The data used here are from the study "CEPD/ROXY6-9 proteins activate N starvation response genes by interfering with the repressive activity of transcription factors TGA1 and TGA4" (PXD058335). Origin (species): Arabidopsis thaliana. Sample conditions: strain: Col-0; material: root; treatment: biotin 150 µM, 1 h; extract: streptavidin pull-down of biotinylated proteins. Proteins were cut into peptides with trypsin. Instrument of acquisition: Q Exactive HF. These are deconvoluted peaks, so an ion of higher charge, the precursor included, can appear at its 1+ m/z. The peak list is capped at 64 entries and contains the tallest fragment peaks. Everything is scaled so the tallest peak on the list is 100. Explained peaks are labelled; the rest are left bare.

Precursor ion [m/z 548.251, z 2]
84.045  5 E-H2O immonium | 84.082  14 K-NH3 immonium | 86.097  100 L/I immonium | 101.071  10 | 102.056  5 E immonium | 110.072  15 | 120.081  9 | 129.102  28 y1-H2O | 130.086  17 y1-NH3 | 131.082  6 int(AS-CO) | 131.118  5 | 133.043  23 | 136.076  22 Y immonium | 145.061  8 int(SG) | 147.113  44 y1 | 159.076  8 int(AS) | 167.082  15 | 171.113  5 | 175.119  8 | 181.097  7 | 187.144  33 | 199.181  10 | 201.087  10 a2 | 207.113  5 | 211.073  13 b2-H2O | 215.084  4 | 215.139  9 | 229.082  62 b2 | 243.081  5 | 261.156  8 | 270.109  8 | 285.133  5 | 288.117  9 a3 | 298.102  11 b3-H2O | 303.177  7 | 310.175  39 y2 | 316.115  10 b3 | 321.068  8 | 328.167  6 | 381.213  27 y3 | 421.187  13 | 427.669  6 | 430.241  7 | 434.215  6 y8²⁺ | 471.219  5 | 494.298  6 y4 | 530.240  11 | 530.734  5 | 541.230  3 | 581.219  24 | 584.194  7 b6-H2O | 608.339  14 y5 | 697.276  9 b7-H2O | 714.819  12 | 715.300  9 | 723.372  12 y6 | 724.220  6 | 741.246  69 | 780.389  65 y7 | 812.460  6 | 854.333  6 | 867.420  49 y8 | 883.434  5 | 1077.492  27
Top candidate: [+27.9949]-EASGDNLAYK
Confidence in the match: 0.70